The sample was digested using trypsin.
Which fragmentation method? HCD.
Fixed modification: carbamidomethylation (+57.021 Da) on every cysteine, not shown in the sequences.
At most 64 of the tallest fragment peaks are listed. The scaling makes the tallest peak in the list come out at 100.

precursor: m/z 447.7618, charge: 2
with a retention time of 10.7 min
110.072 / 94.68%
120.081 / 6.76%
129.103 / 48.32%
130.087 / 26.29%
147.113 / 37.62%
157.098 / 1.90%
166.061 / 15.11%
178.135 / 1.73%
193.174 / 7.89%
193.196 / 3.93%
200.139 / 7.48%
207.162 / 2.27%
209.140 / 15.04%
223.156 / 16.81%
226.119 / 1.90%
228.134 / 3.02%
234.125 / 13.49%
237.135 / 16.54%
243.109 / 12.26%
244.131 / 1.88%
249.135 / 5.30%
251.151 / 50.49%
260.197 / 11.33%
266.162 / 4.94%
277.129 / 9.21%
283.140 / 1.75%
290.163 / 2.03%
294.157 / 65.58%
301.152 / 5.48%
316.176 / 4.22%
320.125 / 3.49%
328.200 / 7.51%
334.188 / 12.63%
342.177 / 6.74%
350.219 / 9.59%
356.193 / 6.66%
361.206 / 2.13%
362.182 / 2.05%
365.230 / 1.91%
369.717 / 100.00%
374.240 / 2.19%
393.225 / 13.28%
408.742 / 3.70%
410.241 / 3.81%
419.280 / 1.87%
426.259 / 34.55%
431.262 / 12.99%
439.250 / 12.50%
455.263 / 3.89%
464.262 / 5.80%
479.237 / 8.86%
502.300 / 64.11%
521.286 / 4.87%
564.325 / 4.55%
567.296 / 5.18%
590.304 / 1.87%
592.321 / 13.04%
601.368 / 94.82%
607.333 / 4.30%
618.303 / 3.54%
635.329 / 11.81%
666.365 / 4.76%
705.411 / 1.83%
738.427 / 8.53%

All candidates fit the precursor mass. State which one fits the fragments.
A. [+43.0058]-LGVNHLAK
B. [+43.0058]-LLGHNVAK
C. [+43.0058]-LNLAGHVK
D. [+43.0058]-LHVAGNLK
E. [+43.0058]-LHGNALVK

Answer: D
Matches among the b and y ions: 4 for A, 6 for B, 5 for C, 14 for D and 6 for E.

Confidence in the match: firm, 99%
Fragment assignments: 147.113 y1, 260.197 y2, 374.240 y3, 431.262 y4, 502.300 y5, 601.368 y6, 738.427 y7, 369.717 y7++, 157.098 b1, 294.157 b2, 393.225 b3, 464.262 b4, 521.286 b5, 635.329 b6, 130.087 y1-NH3, 361.206 y7-NH3++, 618.303 b6-NH3, 129.103 a1, 266.162 a2, 365.230 a3, 607.333 a6, 439.250 p-NH3++, 200.139 internal NL-CO, 209.140 internal HV-CO, 228.134 internal NL, 237.135 internal HV, 243.109 internal AGN, 342.177 internal VAGN, 356.193 internal AGNL, 110.072 immonium H